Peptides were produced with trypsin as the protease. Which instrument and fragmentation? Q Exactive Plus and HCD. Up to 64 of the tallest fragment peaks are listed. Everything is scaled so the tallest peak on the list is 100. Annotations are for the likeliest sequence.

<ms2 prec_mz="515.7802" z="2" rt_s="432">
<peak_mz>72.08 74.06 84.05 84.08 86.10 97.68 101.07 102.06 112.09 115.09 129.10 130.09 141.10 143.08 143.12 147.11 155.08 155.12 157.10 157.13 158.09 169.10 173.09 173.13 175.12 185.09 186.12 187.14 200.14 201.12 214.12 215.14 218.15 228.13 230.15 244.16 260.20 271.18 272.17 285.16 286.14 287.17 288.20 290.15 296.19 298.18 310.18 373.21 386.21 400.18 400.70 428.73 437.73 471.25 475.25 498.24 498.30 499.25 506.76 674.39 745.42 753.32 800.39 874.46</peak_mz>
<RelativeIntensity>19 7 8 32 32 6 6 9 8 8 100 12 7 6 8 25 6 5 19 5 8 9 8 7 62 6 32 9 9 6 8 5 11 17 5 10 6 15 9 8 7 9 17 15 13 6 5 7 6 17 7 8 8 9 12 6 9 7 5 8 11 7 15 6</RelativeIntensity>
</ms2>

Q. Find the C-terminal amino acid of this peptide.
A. K, lysine.

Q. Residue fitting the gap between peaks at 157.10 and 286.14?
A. Spacing 129.04 -> glutamate (E), residue mass 129.04.

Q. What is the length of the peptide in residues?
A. A total of 11 residues.

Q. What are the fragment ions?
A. 147.11 = y1 +K | 218.15 = y2 +A | 475.25 = y5 +DAA | 674.39 = y7 +AK | 745.42 = y8 +A | 373.21 = y8++ | 874.46 = y9 +E | 437.73 = y9++ | 157.10 = b2 +GV | 286.14 = b3 +E | 130.09 = y1-NH3 | 200.14 = y2-H2O | 201.12 = y2-NH3 | 271.18 = y3-H2O | 428.73 = y9-H2O++ | 129.10 = a2 | 214.12 = int AAA | 386.21 = int AAKD | 72.08 = imm. V | 84.05 = imm. E-H2O | 84.08 = imm. K-NH3 | 102.06 = imm. E

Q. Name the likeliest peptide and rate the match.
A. GVEAAKDAAAK, 99%

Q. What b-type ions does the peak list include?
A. b2 and b3.